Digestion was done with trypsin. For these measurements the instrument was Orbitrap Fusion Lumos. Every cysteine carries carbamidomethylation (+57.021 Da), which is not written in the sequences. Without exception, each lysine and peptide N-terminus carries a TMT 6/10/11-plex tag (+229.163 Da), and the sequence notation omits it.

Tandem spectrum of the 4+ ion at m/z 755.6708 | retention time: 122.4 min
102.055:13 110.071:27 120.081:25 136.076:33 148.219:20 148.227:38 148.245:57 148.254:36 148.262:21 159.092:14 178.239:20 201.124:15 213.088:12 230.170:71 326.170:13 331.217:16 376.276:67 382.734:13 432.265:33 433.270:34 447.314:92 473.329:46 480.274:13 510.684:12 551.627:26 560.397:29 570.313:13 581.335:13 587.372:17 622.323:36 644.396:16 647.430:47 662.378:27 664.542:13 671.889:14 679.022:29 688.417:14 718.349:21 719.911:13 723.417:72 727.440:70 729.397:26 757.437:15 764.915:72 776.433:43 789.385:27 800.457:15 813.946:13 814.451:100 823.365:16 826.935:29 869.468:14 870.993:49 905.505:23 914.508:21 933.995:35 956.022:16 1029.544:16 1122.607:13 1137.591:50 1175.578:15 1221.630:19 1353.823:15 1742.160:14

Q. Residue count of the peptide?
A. Residue count: 22.

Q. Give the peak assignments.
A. [(102.06, "E immonium"), (230.17, "tag ion"), (331.22, "a1"), (376.28, "y1"), (432.27, "a2"), (447.31, "y2"), (560.40, "y3"), (647.43, "y4"), (671.89, "b8++"), (718.35, "b4"), (729.40, "b9++"), (764.92, "b10++"), (789.39, "b5"), (814.45, "b11++"), (870.99, "b12++"), (905.51, "b13-H2O++"), (914.51, "b13++"), (956.02, "b14-H2O++"), (1029.54, "b15++"), (1137.59, "b17++"), (1221.63, "b19-H2O++")]

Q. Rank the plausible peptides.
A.
  ETEEAPVKDAVLSTETDVSLAK: 98%

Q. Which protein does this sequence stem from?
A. Microtubule-associated protein (MAP4, A0ABI8AQJ9), residues 314 to 335.

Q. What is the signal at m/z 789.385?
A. That peak, m/z 789.385, is b5: the first 5 residues (ETEEA), charge 1+.

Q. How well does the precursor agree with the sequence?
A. The theoretical value, m/z 755.6718, yields a relative error of -1.3 ppm.